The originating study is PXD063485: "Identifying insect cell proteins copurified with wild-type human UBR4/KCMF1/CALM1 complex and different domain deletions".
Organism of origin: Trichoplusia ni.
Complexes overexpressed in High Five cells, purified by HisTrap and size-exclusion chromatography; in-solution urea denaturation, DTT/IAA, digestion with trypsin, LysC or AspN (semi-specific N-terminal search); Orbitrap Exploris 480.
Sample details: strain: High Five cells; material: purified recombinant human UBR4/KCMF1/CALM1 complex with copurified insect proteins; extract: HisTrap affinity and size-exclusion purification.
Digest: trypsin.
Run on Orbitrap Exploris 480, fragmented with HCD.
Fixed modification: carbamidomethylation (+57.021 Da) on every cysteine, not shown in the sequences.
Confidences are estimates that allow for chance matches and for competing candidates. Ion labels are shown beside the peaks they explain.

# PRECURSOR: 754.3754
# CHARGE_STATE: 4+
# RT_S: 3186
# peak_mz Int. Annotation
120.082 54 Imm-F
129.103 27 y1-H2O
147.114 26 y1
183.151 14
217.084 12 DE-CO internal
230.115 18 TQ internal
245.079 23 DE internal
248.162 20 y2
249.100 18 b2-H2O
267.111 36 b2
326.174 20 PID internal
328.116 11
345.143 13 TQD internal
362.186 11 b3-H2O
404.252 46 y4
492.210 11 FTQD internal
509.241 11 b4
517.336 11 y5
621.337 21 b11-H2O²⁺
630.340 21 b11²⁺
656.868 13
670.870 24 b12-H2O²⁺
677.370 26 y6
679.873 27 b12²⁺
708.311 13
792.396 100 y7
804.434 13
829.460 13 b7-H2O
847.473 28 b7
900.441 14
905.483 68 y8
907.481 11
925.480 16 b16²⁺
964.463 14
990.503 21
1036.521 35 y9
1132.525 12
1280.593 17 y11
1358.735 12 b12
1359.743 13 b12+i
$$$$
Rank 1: EHLEKPIPIDSVFTQDEMIDCIGVTK [99%]
Modified residues: only the fixed ones | Chemical formula: C132H212N32O44S2 | Mass error: -1.7 ppm | Intensity explained: 85% | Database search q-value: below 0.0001 | Protein match: 60S ribosomal protein L3 (LOC113506956, A0A7E5WYP5) | Measured neutral mass: 3013.472 Da | Residues the ladder does not order: E1-H2, L3-E4, K5-I7, P8-S11, F13-Q15, G23-V24